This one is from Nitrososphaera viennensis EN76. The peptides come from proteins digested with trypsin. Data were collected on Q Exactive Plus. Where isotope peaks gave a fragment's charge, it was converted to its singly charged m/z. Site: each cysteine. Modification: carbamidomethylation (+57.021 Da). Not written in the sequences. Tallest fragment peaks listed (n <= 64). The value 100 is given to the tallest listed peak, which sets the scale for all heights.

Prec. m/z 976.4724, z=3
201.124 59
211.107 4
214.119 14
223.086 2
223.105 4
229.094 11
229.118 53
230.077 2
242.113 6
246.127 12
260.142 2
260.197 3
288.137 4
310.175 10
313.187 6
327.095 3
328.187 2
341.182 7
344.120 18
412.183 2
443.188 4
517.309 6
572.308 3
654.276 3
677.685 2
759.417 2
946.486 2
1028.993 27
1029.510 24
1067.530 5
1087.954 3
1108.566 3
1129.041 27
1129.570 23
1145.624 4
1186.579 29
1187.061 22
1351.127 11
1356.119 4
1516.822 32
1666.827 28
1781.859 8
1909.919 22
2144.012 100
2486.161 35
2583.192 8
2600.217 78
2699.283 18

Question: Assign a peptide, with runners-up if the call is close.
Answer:
#1 EVVNNDLSFQDSLQRDYCNISALAR (99%)

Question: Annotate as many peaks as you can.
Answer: 201.124 (a2+); 211.107 (b2-H2O+); 214.119 (internal-VN); 229.094 (internal-NN); 229.118 (b2+); 230.077 (internal-ND); 310.175 (b3-H2O+); 313.187 (internal-VVN); 328.187 (b3+); 344.120 (internal-NND); 443.188 (internal-VNND); 517.309 (y5+); 654.276 (b6-NH3+); 1028.993 (y17++); 1067.530 (y9+); 1186.579 (y20++); 1666.827 (y14+); 1781.859 (y15+); 1909.919 (y16+); 2144.012 (y18+); 2486.161 (y21+); 2583.192 (y22-NH3+); 2600.217 (y22+); 2699.283 (y23+)